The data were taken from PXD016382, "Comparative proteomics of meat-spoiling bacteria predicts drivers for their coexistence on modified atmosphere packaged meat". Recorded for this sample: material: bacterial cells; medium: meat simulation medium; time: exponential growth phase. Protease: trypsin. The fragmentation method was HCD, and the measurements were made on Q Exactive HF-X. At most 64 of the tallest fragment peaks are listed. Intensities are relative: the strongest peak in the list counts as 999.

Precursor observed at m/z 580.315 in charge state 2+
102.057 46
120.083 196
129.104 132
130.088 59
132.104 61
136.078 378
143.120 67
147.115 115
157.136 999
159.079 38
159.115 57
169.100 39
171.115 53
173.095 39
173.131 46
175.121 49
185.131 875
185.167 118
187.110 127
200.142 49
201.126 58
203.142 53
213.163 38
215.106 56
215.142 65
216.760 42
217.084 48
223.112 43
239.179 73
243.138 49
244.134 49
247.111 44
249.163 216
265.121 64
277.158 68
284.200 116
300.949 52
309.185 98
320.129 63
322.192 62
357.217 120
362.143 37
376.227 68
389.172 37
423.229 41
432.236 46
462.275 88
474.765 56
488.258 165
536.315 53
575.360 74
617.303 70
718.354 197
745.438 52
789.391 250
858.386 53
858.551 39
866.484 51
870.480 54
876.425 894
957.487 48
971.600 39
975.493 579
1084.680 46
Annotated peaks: Imm-E at 102.057; y1-18 at 129.104; y1-17 at 130.088; y1 at 147.115; a2 at 157.136; internal SA at 159.079; internal VS-28 at 159.115; internal VS-18 at 169.100; internal AT at 173.095; b2 at 185.131; internal LV-28 at 185.167; internal VS at 187.110; internal LV at 213.163; y2 at 244.134; b3 at 284.200; y3 at 357.217; internal TEM at 362.143; internal SATE at 389.172; y4 at 488.258; y5 at 617.303; y6 at 718.354; y7 at 789.391; y8 at 876.425; y9-18 at 957.487; y9 at 975.493
Match: ALVSATEMLN[Ammonia-loss]K
Match confidence: moderate, 75%
Other possibilities: another sequence or form (very weak, 25%)